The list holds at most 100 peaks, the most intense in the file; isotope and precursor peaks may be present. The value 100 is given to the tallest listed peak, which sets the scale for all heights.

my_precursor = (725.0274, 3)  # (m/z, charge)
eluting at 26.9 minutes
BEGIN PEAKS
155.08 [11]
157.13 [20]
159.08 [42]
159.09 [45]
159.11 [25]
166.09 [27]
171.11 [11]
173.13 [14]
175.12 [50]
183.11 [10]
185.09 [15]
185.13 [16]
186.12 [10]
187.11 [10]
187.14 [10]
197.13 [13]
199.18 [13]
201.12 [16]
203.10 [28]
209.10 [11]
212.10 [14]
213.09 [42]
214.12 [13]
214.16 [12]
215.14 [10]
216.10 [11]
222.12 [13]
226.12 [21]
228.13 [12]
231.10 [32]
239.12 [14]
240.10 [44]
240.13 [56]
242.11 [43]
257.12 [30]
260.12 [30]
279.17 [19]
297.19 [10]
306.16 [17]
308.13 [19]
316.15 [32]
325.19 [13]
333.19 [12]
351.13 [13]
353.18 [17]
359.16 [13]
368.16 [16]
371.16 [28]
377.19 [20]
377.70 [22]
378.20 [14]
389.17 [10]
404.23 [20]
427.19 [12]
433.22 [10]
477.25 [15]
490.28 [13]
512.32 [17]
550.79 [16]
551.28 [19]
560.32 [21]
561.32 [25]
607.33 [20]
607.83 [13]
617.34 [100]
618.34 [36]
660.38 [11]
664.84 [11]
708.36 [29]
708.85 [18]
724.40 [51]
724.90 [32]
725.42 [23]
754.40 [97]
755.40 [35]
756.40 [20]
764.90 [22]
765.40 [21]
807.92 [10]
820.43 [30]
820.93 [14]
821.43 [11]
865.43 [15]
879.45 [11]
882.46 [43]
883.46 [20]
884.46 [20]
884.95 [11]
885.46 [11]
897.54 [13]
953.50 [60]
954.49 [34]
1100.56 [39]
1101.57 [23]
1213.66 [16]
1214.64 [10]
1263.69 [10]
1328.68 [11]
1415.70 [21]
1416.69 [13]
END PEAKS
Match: SATEQQLSDLFAQHGGVASAR - confident, 99%
Modifications: none | Molecular formula: C91H145N29O33 | Monoisotopic mass: 2172.0560 Da | Mass error: +2.0 ppm | Explained intensity: 61% | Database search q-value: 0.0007 | Protein match: Putative RNA-binding protein RbpF (rbpF, A0A0K2GHG7) | Organism: Nitrospira moscoviensis | Order not shown by the fragments: S1-A2, G16-V17, S19-A20
Fragment matches:
- y7, 617.34
- y8, 754.40
- y10, 953.50
- y1, 175.12
- y9, 882.46
- b3-H2O, 242.11
- b2, 159.08
- int. TE-H2O, 213.09
- y11, 1100.56
- y7+i, 618.34
- y8+i, 755.40
- y10+i, 954.49
- int. LSD, 316.15
- int. TE, 231.10
- b3, 260.12
- int. QQ, 257.12
- y14²⁺, 708.36
- int. TE-CO, 203.10
- b4-H2O, 371.16
- y11+i, 1101.57
- y8²⁺, 377.70
- y15²⁺, 764.90
- y6, 560.32
- y14, 1415.70
- y15²⁺+i, 765.40
- y4, 404.23
- y17-NH3²⁺, 884.46
- y8+2i, 756.40
- y12²⁺, 607.33
- y9+i, 883.46
- y11²⁺+i, 551.28
- y14²⁺+i, 708.85
- y12, 1213.66
- int. LS, 201.12
- y11²⁺, 550.79
- y9-NH3, 865.43
- y10²⁺, 477.25
- int. LS-CO, 173.13
- y8²⁺+i, 378.20
- y12²⁺+i, 607.83
- int. GGV, 214.12
- y14+i, 1416.69
- int. TEQ, 359.16
- y3, 333.19
- int. GVA, 228.13
- y13²⁺, 664.84
- int. VA, 171.11
- y13, 1328.68
- y17-NH3²⁺+2i, 885.46
- y17-NH3²⁺+i, 884.95
- y9-NH3²⁺, 433.22
- b4, 389.17
- int. LS-H2O, 183.11

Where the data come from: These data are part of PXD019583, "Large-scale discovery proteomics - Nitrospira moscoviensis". Sample source (organism): Nitrospira moscoviensis. Recorded for this sample: strain: M-1; genome: NZ_CP011801.1; material: cells; medium: NOB mineral salts medium with nitrite; setting: membrane bioreactor, steady state; extract: membrane protein fraction (DDM solubilised). For digestion, trypsin was used. Source instrument: Q Exactive.